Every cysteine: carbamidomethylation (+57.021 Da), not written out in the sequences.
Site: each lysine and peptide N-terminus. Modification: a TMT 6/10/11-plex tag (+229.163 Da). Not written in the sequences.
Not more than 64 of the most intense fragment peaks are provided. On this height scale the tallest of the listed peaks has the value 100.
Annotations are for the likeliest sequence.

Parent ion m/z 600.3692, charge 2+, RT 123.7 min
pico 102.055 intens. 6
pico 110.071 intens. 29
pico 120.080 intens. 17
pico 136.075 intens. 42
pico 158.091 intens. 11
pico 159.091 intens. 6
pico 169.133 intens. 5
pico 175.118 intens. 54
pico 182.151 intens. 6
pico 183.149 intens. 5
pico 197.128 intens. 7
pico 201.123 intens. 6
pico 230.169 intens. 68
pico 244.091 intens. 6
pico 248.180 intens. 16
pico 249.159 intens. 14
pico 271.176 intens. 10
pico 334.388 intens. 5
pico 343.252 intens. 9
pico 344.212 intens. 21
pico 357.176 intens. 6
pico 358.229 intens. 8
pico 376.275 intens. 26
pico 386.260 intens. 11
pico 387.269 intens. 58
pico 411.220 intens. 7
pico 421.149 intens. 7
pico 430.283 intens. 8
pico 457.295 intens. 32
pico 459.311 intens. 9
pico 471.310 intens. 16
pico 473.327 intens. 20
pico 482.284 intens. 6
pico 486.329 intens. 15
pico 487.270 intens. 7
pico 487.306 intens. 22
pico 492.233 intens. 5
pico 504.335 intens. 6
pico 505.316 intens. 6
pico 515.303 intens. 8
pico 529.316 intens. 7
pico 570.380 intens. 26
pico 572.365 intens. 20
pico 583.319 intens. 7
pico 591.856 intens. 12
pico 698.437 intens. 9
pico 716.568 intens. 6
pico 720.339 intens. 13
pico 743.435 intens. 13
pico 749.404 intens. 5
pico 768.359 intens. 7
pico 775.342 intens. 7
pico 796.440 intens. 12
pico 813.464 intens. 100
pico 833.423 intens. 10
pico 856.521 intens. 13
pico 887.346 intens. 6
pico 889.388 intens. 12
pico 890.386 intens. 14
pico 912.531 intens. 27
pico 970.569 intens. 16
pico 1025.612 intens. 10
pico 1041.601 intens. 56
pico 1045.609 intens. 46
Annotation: 158.091: y1-NH3 | 175.118: y1 | 230.169: tag ion | 271.176: y2-NH3 | 344.212: b1 | 357.176: int. LQD | 387.269: y3 | 457.295: b2 | 570.380: b3 | 591.856: precursor-NH3++ | 698.437: b4 | 743.435: y6 | 796.440: b5-NH3 | 813.464: b5 | 856.521: y7 | 912.531: b6 | 1025.612: b7
Best match: NLLQDVLR (99%)
Mods: only the fixed ones
Elemental formula: C50[13C]4H95N14[15N]O15
Monoisotopic mass: 1198.7237 Da
Precursor error: +0.2 ppm
Matched intensity: 45%
Backbone bonds with an ion: 7 of 7
Taxon: Felis catus
Measured neutral mass: 1198.724 Da
Order not fixed by the main ion series: none

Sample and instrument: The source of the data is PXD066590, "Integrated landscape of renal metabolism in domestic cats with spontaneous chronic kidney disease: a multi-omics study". Sample species: Felis catus. Sample conditions: material: kidney cortex. The proteins had been digested by trypsin. Spectrometer: Orbitrap Fusion Lumos.